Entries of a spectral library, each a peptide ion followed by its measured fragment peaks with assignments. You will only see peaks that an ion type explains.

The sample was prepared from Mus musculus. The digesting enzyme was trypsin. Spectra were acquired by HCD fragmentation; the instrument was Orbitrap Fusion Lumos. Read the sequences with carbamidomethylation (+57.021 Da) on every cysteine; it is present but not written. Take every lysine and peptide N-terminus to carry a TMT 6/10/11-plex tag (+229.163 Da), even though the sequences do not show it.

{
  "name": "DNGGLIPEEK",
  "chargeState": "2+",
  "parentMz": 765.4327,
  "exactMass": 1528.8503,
  "peaks": {"227.103": [2, "PE internal"], "229.093": [1, "NGG internal"], "230.170": [25, "tag ion"], "342.177": [2, "NGGL internal"], "345.197": [13, "b1"], "356.145": [2, "PEE internal"], "376.276": [16, "y1"], "431.246": [3, "a2"], "459.240": [6, "b2"], "487.307": [1, "y2-18"], "488.267": [2, "a3"], "505.319": [14, "y2"], "516.262": [5, "b3"], "545.289": [3, "a4"], "556.259": [1, "b4-17"], "573.284": [27, "b4"], "616.349": [1, "y3-18"], "634.361": [3, "y3"], "658.372": [34, "a5"], "668.358": [2, "b5-18"], "669.341": [4, "b5-17"], "686.367": [74, "b5"], "713.403": [2, "y4-18"], "731.414": [100, "y4"], "756.428": [4, "parent-18^2"], "756.920": [10, "parent-17^2"], "771.456": [16, "a6"], "781.440": [1, "b6-18"], "782.425": [3, "b6-17"], "799.451": [58, "b6"], "844.498": [13, "y5"], "957.582": [2, "y6"], "997.552": [1, "a8"], "1014.603": [3, "y7"], "1025.546": [6, "b8"], "1071.625": [4, "y8"], "1126.596": [1, "a9"], "1154.589": [5, "b9"], "1185.668": [6, "y9"]}
}
Reliability: confident

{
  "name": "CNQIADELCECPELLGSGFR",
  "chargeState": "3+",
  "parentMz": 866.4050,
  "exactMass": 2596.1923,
  "peaks": {"120.080": [13, "Imm-F"], "133.043": [14, "Imm-C(cam)"], "175.119": [13, "y1"], "187.071": [7, "AD internal"], "199.107": [9, "PE-28 internal"], "227.102": [26, "PE internal"], "230.170": [15, "tag ion"], "245.076": [17, "DE internal"], "262.085": [7, "CE-28 internal"], "290.080": [19, "CE internal"], "300.155": [5, "IAD internal"], "316.113": [6, "ADE internal"], "340.186": [14, "PEL internal"], "379.208": [6, "y3"], "387.133": [12, "ECP internal"], "390.200": [8, "b1"], "450.111": [9, "CEC internal"], "466.240": [7, "y4"], "504.244": [13, "b2"], "506.236": [6, "y5-17"], "523.262": [48, "y5"], "604.308": [14, "a3"], "632.302": [77, "b3"], "636.346": [23, "y6"], "717.391": [13, "a4"], "745.386": [53, "b4"], "749.430": [26, "y7"], "816.424": [35, "b5"], "860.464": [6, "y8-18"], "878.472": [9, "y8"], "931.450": [74, "b6"], "975.525": [100, "y9"], "1032.498": [13, "a7"], "1060.493": [83, "b7"], "1135.556": [32, "y10"], "1145.583": [8, "a8"], "1173.577": [31, "b8"], "1246.591": [6, "y11-18"], "1247.591": [8, "y11-18 13C"], "1264.600": [21, "y11"], "1333.608": [5, "b9"], "1334.612": [7, "b9 13C"], "1424.630": [23, "y12"], "1425.633": [30, "y12 13C"], "1462.654": [6, "b10"], "1463.653": [8, "b10 13C"]}
}
Reliability: confident

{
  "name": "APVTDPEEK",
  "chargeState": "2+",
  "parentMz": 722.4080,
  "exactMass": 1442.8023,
  "peaks": {"169.133": [6, "PV-28 internal"], "197.128": [4, "PV internal"], "230.170": [44, "tag ion"], "273.213": [22, "a1"], "298.176": [1, "PVT internal"], "301.207": [37, "b1"], "356.145": [1, "PEE internal"], "366.211": [1, "y4^2"], "376.276": [16, "y1"], "398.260": [3, "b2"], "413.203": [5, "PVTD internal"], "469.334": [4, "a3"], "487.307": [1, "y2-18"], "497.329": [6, "b3"], "505.318": [11, "y2"], "572.308": [3, "y8^2"], "598.376": [3, "b4"], "634.361": [4, "y3"], "639.298": [1, "PVTDPE internal"], "695.392": [2, "b5-18"], "713.403": [45, "b5"], "731.414": [100, "y4"], "846.440": [6, "y5"], "911.503": [1, "a7"], "939.498": [3, "b7"], "947.488": [10, "y6"], "1046.558": [3, "y7"], "1068.542": [3, "b8"], "1125.599": [2, "y8-18"], "1143.609": [29, "y8"]}
}
Reliability: confident